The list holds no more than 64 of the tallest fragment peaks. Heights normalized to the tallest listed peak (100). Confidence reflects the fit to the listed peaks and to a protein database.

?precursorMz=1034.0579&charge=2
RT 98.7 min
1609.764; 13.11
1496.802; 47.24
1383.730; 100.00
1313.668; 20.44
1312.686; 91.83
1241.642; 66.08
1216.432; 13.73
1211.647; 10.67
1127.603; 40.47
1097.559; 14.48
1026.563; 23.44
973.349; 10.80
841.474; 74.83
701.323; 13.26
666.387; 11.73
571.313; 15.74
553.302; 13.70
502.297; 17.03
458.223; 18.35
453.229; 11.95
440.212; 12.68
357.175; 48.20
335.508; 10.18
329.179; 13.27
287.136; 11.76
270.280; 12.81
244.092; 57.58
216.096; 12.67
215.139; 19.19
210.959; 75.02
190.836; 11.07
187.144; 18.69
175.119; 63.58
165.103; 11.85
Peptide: TLNELLAANTGQPIEVVER
Certainty: near certain
PTMs: none
Theoretical neutral mass: 2066.1008 Da
Explained intensity: 79%
Bond coverage: 12 of 18
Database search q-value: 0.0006
Annotated peaks:
- y1, 175.12
- y4, 502.30
- y7, 841.47
- y9, 1026.56
- y10, 1127.60
- y11, 1241.64
- y12, 1312.69
- y13, 1383.73
- y14, 1496.80
- b2, 215.14
- b3, 329.18
- b4, 458.22
- b5, 571.31
- y2-NH3, 287.14
- b4-H2O, 440.21
- b5-H2O, 553.30
- b6-H2O, 666.39
- a2, 187.14
- int(NT), 216.10
- int(NE), 244.09
- int(LNE), 357.18
- y12 iso1, 1313.67

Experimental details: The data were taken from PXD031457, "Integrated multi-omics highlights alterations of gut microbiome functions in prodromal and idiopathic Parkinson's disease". Experimental condition: organism: human gut metagenome; material: feces. Proteins were proteolysed with trypsin. The instrument was Q Exactive HF.